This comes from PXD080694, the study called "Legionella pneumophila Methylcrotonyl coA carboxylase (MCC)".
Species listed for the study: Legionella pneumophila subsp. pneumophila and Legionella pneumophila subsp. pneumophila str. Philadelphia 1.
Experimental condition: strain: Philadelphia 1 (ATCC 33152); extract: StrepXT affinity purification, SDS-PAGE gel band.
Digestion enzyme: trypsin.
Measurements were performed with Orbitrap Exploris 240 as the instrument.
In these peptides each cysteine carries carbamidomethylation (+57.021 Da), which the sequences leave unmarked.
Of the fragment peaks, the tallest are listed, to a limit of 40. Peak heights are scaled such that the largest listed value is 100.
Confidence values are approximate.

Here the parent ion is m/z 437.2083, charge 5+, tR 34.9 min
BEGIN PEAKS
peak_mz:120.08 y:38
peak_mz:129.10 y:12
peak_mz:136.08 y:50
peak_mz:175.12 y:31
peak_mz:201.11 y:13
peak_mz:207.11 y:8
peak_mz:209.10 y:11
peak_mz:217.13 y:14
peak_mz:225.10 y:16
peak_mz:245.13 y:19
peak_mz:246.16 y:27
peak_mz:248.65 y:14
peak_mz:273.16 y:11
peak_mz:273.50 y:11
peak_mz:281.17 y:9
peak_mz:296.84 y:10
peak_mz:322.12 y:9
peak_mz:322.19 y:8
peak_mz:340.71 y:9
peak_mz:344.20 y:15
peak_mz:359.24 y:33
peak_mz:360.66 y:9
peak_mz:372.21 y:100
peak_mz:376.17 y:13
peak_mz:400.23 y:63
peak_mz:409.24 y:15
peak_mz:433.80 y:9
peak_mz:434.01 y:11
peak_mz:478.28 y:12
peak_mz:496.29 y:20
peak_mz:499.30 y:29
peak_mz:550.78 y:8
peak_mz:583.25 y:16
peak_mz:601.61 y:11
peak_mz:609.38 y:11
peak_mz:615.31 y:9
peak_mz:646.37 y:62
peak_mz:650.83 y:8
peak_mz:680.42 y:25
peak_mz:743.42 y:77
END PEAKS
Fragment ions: no assignments
Proposed peptide: no peptide assigned
Observed mass: 2181.005 Da